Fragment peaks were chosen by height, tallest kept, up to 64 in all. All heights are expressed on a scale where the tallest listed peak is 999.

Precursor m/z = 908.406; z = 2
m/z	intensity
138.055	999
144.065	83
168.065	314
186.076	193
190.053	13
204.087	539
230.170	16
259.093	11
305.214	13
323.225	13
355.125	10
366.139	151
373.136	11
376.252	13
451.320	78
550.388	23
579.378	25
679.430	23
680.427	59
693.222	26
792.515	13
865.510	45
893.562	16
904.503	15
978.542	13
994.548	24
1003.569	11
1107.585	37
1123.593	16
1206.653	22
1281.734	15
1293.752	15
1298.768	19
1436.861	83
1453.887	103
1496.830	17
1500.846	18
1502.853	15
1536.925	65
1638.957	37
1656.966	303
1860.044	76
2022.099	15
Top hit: [Acetyl]-M[Oxidation]EENMEEGQTQK[TMTpro], probability 75%; or [Acetyl]-MEENM[Oxidation]EEGQTQK[TMTpro], probability 15%
Protein: Neuronal membrane glycoprotein M6-a (Gpm6a, Q812E9); Protein's organism: Rattus norvegicus; Measured neutral mass: 1814.797 Da
Assignments (best match): 451.320 -> y1+ | 579.378 -> y2+ | 680.427 -> y3+ | 865.510 -> y5+ | 994.548 -> y6+ | 1123.593 -> y7+ | 190.053 -> b1+ | 693.222 -> b5+ | 305.214 -> tag ion

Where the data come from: Sample species: Rattus norvegicus. Conditions of this sample: material: hippocampus; time: young adult (8 weeks old at start); tmt mix: ethanol gavage and water gavage rats; fraction: 22. The sample was digested using trypsin. The spectra were recorded on Q Exactive HF.